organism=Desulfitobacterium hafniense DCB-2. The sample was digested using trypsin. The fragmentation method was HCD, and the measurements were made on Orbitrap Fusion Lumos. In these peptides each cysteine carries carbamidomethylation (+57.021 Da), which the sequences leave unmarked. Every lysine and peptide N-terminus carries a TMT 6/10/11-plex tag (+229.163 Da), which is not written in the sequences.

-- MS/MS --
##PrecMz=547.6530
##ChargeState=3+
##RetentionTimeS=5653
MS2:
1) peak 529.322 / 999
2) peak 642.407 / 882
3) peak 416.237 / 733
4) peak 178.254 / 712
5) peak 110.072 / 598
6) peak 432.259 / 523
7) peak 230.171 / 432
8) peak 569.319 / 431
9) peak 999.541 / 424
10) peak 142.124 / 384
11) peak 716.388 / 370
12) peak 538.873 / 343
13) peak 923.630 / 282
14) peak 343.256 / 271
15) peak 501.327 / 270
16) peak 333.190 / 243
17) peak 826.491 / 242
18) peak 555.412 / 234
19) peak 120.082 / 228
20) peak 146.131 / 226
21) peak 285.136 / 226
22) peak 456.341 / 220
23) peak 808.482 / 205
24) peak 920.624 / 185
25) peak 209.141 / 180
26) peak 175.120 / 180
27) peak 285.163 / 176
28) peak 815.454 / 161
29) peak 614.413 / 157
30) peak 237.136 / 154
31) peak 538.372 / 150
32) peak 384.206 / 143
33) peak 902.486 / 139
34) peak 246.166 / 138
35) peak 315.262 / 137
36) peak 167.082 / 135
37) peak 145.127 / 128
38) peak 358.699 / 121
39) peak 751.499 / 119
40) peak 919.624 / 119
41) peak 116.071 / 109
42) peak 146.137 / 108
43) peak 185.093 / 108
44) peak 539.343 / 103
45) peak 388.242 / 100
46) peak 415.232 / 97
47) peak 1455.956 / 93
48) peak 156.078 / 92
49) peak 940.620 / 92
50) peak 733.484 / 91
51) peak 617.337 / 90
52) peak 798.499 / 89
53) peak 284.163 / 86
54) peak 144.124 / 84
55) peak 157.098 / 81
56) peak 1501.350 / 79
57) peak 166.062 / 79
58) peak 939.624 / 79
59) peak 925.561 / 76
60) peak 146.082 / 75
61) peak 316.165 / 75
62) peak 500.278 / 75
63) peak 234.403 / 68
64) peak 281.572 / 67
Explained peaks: 175.120 is y1 +R, 333.190 is y3 +SA, 432.259 is y4 +V, 569.319 is y5 +H, 285.163 is y5++, 716.388 is y6 +F, 358.699 is y6++, 815.454 is y7 +V, 902.486 is y8 +S, 999.541 is y9 +P, 500.278 is y9++, 416.237 is b2 +GE, 529.322 is b3 +L, 642.407 is b4 +L, 826.491 is b6 +PS, 925.561 is b7 +V, 316.165 is y3-NH3, 415.232 is y4-NH3, 808.482 is b6-H2O, 388.242 is a2, 501.327 is a3, 614.413 is a4, 798.499 is a6, 157.098 is int. PS-CO, 167.082 is int. PS-H2O, 185.093 is int. PS, 209.141 is int. HV-CO, 237.136 is int. HV, 284.163 is int. PSV, 285.136 is int. FH, 384.206 is int. VFH, 110.072 is imm H, 120.082 is imm F, 230.171 is cleaved tag
Peptide: GELLPSVFHVSAR
Reliability: 99%
Modifications: only the fixed ones | Precursor error: +7.5 ppm | Protein: Pyruvate:ferredoxin oxidoreductase (Dhaf_0054, B8FY18) | Position in protein: 101-113 | Protein's organism: Desulfitobacterium hafniense | Cleavage: one end was not made by the enzyme | Residues whose order the peaks leave open: G1-E2, S11-A12